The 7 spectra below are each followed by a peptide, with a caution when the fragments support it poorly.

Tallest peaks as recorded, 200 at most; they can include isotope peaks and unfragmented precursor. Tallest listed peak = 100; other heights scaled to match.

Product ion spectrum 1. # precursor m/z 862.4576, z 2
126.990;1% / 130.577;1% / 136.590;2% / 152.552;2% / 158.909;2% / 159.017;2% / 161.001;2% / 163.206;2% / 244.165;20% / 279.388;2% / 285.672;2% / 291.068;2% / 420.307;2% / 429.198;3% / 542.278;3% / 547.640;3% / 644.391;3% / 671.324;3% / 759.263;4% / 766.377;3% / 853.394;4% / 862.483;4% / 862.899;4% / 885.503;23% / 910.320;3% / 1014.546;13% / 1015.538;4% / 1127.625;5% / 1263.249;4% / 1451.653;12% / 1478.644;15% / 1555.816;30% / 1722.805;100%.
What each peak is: y14 at 1555.816 | y8 at 885.503 | y9 at 1014.546 | y10 at 1127.625 | internal PTTE at 429.198 | internal PTTEIE at 671.324 | internal PTTEI at 542.278
Rank 1: PAPTTEIEPIEAQSLK (90%)
Modifications: none
Elemental formula: C76H126N18O27
Monoisotopic mass: 1722.9040 Da
Explained intensity: 28%

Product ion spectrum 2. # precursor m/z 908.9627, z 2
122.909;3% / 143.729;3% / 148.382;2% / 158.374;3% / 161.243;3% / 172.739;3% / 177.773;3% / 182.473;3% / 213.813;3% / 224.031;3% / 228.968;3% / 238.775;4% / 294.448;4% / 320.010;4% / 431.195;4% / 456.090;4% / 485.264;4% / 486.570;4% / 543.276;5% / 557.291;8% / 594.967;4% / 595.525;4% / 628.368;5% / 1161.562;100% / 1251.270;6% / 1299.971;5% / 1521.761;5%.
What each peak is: y11 at 1161.562 | b6 at 543.276
Rank 1: VASGDILPSEDAVVSTEK (60%)

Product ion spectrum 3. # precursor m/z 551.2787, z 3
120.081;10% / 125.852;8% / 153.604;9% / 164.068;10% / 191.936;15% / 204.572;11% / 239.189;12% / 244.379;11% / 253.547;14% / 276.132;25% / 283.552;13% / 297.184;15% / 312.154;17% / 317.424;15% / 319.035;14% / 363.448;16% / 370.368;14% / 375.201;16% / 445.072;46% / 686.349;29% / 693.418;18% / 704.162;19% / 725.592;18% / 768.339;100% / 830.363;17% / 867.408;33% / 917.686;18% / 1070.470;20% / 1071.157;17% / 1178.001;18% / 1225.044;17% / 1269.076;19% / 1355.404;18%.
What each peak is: y6 at 768.339 | y7 at 867.408 | b6 at 686.349 | b2 at 276.132 | internal VPD at 312.154 | b3 at 375.201 | F immonium at 120.081
Rank 1: FQVPDVVVSEFEEK (90%)
Modifications: none
Elemental formula: C76H114N16O25
Monoisotopic mass: 1650.8141 Da
Explained intensity: 35%

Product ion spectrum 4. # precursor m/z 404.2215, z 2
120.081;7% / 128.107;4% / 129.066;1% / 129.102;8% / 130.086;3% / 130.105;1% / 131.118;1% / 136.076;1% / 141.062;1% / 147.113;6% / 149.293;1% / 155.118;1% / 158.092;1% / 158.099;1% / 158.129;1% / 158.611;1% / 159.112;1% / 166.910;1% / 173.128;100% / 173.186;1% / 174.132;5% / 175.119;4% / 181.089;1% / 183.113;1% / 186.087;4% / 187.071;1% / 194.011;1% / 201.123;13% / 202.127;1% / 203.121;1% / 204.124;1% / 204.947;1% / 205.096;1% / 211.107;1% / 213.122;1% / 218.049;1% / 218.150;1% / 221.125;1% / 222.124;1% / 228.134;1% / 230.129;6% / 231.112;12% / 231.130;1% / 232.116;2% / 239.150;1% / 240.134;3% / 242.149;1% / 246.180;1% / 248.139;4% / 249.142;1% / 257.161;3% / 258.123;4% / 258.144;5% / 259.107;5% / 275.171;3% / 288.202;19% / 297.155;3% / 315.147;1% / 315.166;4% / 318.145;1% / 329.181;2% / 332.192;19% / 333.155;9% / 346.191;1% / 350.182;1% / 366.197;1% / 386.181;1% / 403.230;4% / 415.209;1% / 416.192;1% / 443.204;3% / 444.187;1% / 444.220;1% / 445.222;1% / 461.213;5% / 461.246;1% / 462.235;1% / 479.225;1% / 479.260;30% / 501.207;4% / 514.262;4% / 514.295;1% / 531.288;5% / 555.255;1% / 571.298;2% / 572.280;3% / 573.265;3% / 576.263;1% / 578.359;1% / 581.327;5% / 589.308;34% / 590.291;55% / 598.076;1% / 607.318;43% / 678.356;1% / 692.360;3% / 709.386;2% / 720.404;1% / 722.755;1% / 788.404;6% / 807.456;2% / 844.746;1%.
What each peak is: a2 at 173.128 | y5-NH3 at 590.291 | y5 at 607.318 | y4 at 479.260 | y3 at 332.192 | b2 at 201.123 | internal QFG at 333.155 | y1-H2O at 129.102 | F immonium at 120.081 | y1 at 147.113 | a2 isotope at 174.132 | y2-NH3 at 258.144 | internal QFGQ at 461.213 | y3-NH3 at 315.166 | internal GQ at 186.087 | y2 at 275.171 | y1-NH3 at 130.086 | y4++ at 240.134 | y2-H2O at 257.161 | b3 at 329.181 | internal IQ at 242.149 | y6 at 720.404 | y4-NH3 at 462.235 | internal GQ-CO at 158.092 | internal FG at 205.096 | y4-H2O at 461.246 | b2-H2O at 183.113 | b2 isotope at 202.127 | y1-H2O isotope at 130.105
Rank 1: SIQFGQK (99%)
Modifications: none
Elemental formula: C36H58N10O11
Monoisotopic mass: 806.4287 Da
Explained intensity: 67%

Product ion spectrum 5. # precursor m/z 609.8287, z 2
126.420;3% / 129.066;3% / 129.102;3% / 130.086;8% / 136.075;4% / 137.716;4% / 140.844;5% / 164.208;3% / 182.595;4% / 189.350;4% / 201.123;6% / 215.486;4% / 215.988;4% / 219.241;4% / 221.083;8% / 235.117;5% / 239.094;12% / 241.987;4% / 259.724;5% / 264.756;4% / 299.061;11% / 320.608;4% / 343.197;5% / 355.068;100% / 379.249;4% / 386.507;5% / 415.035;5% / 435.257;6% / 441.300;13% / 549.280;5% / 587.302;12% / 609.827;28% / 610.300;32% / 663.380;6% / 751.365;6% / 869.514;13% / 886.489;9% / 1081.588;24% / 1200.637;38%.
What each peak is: parent++ at 609.827 | y9 at 1081.588 | y7 at 869.514 | y1-NH3 at 130.086 | y7++ at 435.257 | b2 at 235.117 | Y immonium at 136.075 | y1-H2O at 129.102
Rank 1: HPDLFYVSLK (90%)
Modifications: none
Elemental formula: C59H87N13O15
Monoisotopic mass: 1217.6445 Da
Explained intensity: 21%

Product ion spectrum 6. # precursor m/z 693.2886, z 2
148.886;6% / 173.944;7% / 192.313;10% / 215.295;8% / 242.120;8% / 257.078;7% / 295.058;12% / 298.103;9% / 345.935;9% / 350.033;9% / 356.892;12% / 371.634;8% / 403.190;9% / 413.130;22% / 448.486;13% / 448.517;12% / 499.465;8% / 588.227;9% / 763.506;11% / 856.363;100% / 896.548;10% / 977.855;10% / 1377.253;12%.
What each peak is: y8 at 856.363 | b4-H2O at 413.130 | y4-NH3 at 403.190 | b3-H2O at 298.103
Rank 1: EGEDVSFSDADSK (60%)

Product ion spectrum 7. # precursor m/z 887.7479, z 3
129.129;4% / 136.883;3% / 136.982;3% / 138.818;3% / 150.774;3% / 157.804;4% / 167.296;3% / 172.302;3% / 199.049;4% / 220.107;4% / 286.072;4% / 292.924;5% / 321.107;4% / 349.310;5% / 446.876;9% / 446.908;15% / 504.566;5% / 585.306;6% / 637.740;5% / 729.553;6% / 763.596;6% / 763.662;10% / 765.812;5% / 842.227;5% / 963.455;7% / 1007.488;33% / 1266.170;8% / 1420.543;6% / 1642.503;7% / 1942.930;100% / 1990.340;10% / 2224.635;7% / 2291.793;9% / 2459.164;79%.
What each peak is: y17 at 1942.930 | y22 at 2459.164 | y18++ at 1007.488 | y17-NH3++ at 963.455 | y5 at 585.306
Rank 1: DSPGYQAPAQSDQSKPQYQPQQGR (60%)

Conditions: The sample was obtained from Arabidopsis thaliana. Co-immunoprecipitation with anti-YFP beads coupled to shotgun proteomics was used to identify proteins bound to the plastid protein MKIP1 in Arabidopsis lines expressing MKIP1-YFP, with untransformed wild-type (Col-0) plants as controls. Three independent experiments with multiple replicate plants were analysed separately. Soluble leaf proteins immunoprecipitated with anti-YFP µMACS beads; TCA precipitation, microwave trypsin digestion, optional Phoenix cleanup; nanoAcquity C18 90-min gradient, Q Exactive DDA top12 HCD; MaxQuant. Protein digestion was performed with trypsin. Instrument: Q Exactive. These are deconvoluted peaks, so an ion of higher charge, the precursor included, can appear at its 1+ m/z.